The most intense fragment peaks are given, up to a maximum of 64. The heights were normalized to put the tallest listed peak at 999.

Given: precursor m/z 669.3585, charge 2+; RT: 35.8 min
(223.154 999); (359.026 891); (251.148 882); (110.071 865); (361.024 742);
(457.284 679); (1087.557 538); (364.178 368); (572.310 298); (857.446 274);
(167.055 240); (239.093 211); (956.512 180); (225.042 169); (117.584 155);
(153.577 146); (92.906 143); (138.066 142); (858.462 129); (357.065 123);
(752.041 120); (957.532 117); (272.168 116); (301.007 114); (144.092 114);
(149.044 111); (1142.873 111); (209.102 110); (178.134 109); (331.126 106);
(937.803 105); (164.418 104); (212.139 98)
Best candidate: HLMVWVN[Deamidated]GKPR
Posterior probability: 99%
Other possibilities: none in contention
Theoretical neutral mass: 1336.7074 Da | Mass error: -3.7 ppm | Share of listed intensity explained: 54% | Cleavages seen: 6 of 10 | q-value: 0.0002 | Species: Nitrospira moscoviensis | Precursor neutral mass: 1336.702 Da | Residues the ladder does not order: H1-L2, W5-V6, G8-K9, P10-R11
Marked peaks:
110.071	H immonium
223.154	a2
251.148	b2
272.168	y2
364.178	b3-H2O
457.284	y4
572.310	y5
857.446	y7
956.512	y8
1087.557	y9

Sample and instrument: The analysed material came from Nitrospira moscoviensis. Digested with trypsin. MS/MS acquired on Q Exactive.